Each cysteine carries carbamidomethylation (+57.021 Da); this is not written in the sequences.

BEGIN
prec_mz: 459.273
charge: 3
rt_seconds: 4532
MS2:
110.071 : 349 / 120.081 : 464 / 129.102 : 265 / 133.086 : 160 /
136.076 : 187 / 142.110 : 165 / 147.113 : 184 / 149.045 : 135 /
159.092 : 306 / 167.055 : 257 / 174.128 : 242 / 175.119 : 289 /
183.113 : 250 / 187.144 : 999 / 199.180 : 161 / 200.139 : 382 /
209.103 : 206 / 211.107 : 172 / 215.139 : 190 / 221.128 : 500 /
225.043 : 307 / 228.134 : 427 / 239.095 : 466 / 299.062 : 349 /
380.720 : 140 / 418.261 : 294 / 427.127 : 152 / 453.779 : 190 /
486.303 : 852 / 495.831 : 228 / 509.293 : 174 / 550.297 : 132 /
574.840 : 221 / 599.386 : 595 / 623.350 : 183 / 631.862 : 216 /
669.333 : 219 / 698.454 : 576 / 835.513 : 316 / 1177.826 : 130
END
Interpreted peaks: 110.071 = imm H, 175.119 = y(1), 187.144 = int(LT-CO), 200.139 = a(2), 209.103 = int(AH), 211.107 = b(2)-NH3, 215.139 = int(LT), 228.134 = b(2), 418.261 = y(7)++, 453.779 = y(8)++, 486.303 = y(4), 509.293 = y(9)-H2O++, 574.840 = y(10)++, 599.386 = y(5), 623.350 = y(11)-NH3++, 631.862 = y(11)++, 698.454 = y(6), 835.513 = y(7)
Sequences that fit:
1) LNLEAHVLPLTR [secure]
PTMs: none; Matched intensity: 55%; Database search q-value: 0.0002; Protein match: RNA helicase (A0A0F7SVN7); Species: Phaffia rhodozyma; Observed mass: 1374.797 Da; Order not fixed by the main ion series: L3-E4, P9-T11

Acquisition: The sample originates from Phaffia rhodozyma. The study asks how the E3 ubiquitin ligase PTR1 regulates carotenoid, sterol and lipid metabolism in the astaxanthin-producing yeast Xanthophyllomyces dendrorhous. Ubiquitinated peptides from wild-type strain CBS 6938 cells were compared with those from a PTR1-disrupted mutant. The sample: strain: CBS 6938; material: cells; time: 12 h culture; extract: K-ε-GG ubiquitin remnant peptide enrichment. Enzymatic digestion was performed using trypsin. The measurements used Q Exactive HF-X as the mass spectrometer and HCD for fragmentation.